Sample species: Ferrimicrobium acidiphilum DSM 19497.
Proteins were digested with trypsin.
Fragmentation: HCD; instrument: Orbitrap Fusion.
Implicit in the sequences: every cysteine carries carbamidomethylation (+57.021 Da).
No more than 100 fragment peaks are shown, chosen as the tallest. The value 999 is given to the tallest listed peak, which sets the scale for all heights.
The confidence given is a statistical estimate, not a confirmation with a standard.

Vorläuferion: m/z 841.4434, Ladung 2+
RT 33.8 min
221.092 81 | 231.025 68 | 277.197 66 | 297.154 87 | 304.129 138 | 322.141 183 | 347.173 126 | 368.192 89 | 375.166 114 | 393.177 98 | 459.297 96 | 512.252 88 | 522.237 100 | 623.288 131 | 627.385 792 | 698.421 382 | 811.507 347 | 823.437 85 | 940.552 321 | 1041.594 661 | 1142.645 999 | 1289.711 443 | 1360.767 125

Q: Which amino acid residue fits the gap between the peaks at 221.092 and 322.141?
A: The difference is 101.049, which corresponds to threonine (T), residue mass 101.048.

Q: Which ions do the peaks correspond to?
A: 1142.645 -> y11, 627.385 -> y6, 1041.594 -> y10, 1289.711 -> y12, 698.421 -> y7, 811.507 -> y8, 940.552 -> y9, 322.141 -> b3, 304.129 -> b3-H2O, 623.288 -> b6-H2O, 1360.767 -> y13, 375.166 -> b4-H2O, 522.237 -> b5-H2O, 393.177 -> b4, 459.297 -> y4, 368.192 -> internal APAQ, 221.092 -> b2

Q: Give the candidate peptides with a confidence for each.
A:
1. YGTAFTTQ[Deamidated]LAPAQALK 99%

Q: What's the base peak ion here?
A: The peak at m/z 1142.645 comes from y11, that is, the last 11 residues (TTQLAPAQALK), charge 1+.